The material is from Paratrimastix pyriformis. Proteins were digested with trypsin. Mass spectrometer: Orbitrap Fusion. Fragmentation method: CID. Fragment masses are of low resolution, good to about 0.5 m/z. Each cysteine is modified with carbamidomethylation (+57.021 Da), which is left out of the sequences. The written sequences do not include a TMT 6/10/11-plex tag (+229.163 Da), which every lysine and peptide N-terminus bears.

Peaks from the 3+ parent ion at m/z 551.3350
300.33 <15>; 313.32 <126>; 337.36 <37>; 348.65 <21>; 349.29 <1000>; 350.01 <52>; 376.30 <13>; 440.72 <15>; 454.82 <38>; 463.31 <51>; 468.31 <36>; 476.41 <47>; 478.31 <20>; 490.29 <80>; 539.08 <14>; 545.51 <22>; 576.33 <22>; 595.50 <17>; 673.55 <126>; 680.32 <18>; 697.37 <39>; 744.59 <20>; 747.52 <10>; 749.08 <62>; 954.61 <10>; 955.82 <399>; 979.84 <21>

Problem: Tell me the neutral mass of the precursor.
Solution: It comes to 1650.983 Da, via (m/z − 1.00728) × 3.

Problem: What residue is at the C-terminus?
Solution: Lysine, K.

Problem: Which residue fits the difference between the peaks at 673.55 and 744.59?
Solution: They sit 71.04 apart, and that matches alanine (A) (residue mass 71.04).

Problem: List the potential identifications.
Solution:
  RVPDPNAPLSK | secure

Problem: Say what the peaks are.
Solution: y4²⁺ (337.36), b4²⁺ (349.29), y1 (376.30), b6²⁺ (454.82), y2 (463.31), b2-NH3 (468.31), y7²⁺ (478.31), b7²⁺ (490.29), prec-H2O³⁺ (545.51), y3 (576.33), y4 (673.55), b4 (697.37), y5 (744.59), y7 (955.82), b7 (979.84)

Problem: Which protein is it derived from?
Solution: Single-stranded TG1-3 DNA-binding protein (PAPYR_3937, A0ABQ8UKZ5), residues 154 to 164.

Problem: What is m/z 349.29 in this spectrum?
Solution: That peak, m/z 349.29, is b4²⁺: the first 4 residues (RVPD), charge 2+.